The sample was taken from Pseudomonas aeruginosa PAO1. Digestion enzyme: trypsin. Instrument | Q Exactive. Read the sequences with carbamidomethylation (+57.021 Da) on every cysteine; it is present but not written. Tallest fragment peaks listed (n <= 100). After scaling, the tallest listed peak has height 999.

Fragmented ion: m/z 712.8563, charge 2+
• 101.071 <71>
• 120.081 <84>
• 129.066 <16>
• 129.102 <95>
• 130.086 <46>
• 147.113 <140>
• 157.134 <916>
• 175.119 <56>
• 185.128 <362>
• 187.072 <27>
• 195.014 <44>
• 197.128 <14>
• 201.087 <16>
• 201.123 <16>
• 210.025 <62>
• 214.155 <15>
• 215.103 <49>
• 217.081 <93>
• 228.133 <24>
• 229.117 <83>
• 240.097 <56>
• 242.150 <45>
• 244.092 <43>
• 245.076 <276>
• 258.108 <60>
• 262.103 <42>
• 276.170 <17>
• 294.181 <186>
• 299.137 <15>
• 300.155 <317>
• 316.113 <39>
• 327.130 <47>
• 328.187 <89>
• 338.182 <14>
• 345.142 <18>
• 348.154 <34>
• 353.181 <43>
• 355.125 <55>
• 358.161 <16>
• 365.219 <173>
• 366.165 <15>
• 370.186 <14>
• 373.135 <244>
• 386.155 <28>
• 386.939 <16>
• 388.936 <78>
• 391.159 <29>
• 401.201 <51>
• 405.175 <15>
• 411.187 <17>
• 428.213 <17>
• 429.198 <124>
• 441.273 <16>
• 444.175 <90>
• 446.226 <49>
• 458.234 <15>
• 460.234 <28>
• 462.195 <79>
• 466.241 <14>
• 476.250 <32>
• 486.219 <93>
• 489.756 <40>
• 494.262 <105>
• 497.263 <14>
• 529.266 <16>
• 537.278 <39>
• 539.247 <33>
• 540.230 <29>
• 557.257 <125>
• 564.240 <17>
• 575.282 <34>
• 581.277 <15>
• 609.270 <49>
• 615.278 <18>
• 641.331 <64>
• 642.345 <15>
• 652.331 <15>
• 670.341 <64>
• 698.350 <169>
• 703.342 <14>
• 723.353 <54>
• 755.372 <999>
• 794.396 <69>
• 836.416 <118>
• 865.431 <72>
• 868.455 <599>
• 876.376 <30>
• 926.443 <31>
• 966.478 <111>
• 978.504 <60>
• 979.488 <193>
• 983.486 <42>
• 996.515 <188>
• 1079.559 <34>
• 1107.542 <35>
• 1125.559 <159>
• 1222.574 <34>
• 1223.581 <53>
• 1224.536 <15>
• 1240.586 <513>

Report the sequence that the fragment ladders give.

The neutral mass is 1423.698 Da for the 2+ precursor at m/z 712.8563.

y ions read from the C-terminal end; the starting point is water plus a proton (19.018):
y1 147.113: +128.095 = K
y2 294.181: +147.068 = F
y3 365.219: +71.038 = A
y4 494.262: +129.043 = E
y5 641.331: +147.069 = F
y6 698.350: +57.019 = G
y7 755.372: +57.022 = G
y8 868.455: +113.083 = L/I
y9 996.515: +128.060 = Q
y10 1125.559: +129.044 = E
y11 1240.586: +115.027 = D
Remainder from the last y ion to MH+: 184.12 = a gap, perhaps A + L/I

Starting from a proton (1.007), the b series reads from the N-terminus:
b2 185.128: +184.121 = a gap, perhaps A + L/I
b3 300.155: +115.027 = D
b4 429.198: +129.043 = E
b5 557.257: +128.059 = Q
b6 670.341: +113.084 = L/I

Reading, N- to C-terminus: (184.121 Da)DEQLGGFEAFK (unresolved stretches are given as masses). L stands for leucine or isoleucine, which have the same mass.

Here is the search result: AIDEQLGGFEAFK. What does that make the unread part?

184.121 Da is AI, whose residues add up to 184.121.
The whole peptide comes to 1423.698 Da, against 1423.698 measured.

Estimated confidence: 99%
Assignments: 755.372 is y7; 157.134 is a2; 868.455 is y8; 1240.586 is y11; 185.128 is b2; 300.155 is b3; 245.076 is int DE; 373.135 is int DEQ; 979.488 is y9-NH3; 996.515 is y9; 294.181 is y2; 365.219 is y3; 698.350 is y6; 1125.559 is y10; 147.113 is y1; 557.257 is b5; 429.198 is b4; 494.262 is y4; 129.102 is y1-H2O; 217.081 is int DE-CO; 486.219 is int IDEQ; 120.081 is imm. F; 229.117 is int ID; 101.071 is imm. Q; 670.341 is b6; 641.331 is y5; 258.108 is int EQ; 978.504 is y9-H2O; 240.097 is int EQ-H2O; 355.125 is int DEQ-H2O; 401.201 is a4; 130.086 is y1-NH3; 242.150 is int QL; 489.756 is y9-H2O^2; 1107.542 is y10-H2O; 348.154 is int FEA; 1222.574 is y11-H2O; 539.247 is b5-H2O; 476.250 is y4-H2O; 540.230 is b5-NH3; 391.159 is int GGFE; 228.133 is int LGG; 428.213 is int EQLG; 411.187 is b4-H2O; 276.170 is y2-H2O; 201.087 is int EA; 529.266 is a5; 358.161 is int IDE; 201.123 is int ID-CO; 652.331 is b6-H2O; 405.175 is int GFEA; 642.345 is a6; 214.155 is int QL-CO